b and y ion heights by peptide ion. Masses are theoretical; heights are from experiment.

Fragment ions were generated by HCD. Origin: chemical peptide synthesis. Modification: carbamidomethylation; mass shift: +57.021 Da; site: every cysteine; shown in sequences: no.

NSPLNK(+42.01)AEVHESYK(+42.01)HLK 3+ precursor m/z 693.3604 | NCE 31
147.113   194 y1
202.082   167 b2
260.197   83 y2
397.256   69 y3
542.283   236 y8++
567.361   56 y4
591.817   194 y9++
691.857   236 y11++
730.425   42 y5
776.910   236 y12++
817.457   236 y6
833.931   902 y13++
890.473   458 y14++
896.447   181 b8
938.999   1000 y15++
946.499   264 y7
1083.558   319 y8
1182.627   56 y9
1311.669   69 y10

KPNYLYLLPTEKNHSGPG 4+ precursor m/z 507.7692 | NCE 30
173.092   100 y2
226.155   30 b2
230.114   50 y3
317.146   20 y4
340.198   30 b3
341.833   50 y10+++
454.204   20 y5
463.720   60 y9++
503.261   300 b4
512.246   1000 y10++
568.247   20 y6
568.788   230 y11++
616.345   280 b5
625.330   110 y12++
696.342   30 y7
706.862   100 y13++
779.409   240 b6
825.385   50 y8
892.493   210 b7
926.433   60 y9
1023.485   130 y10
1136.569   10 y11

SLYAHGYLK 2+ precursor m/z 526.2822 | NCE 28
147.113   200 y1
201.123   370 b2
260.197   70 y2
309.174   110 y5++
344.692   60 y6++
364.187   160 b3
423.260   40 y3
426.224   750 y7++
435.224   30 b4
480.282   240 y4
482.766   160 y8++
572.283   60 b5
617.341   390 y5
629.304   50 b6
688.378   560 y6
792.367   140 b7
851.441   1000 y7
905.452   110 b8
964.525   10 y8

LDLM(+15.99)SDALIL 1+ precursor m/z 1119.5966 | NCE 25
342.202   30 b3
489.238   110 b4
576.270   40 b5
691.297   120 b6
762.334   660 b7
875.418   1000 b8
988.502   500 b9